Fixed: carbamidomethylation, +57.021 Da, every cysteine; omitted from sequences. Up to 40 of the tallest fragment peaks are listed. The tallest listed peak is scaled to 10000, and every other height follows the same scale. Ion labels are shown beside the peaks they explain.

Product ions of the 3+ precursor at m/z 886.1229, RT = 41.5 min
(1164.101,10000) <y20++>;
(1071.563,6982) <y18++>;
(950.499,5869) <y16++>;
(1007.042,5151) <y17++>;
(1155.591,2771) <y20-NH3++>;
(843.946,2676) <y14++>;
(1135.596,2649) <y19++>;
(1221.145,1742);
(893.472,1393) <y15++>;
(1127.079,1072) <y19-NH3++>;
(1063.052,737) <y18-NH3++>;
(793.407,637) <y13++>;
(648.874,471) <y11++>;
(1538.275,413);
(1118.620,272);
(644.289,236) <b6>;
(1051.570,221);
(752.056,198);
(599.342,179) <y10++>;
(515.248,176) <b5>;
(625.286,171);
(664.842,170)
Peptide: DTLGQEINVTCEVQQLLGNNRVR - 0.90
Modifications: only the fixed ones; Elemental formula: C109H186N36O39S; Precursor error: +2.6 ppm; Matched intensity: 93%; Measured neutral mass: 2655.347 Da

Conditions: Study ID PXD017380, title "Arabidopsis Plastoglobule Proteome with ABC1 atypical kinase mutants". The sample was prepared from Arabidopsis thaliana. Sample details: strain: Col-0; time: 2.5 weeks growth; medium: soil, 16 hour photoperiod. The enzyme used for digestion was trypsin. Which instrument? Q Exactive.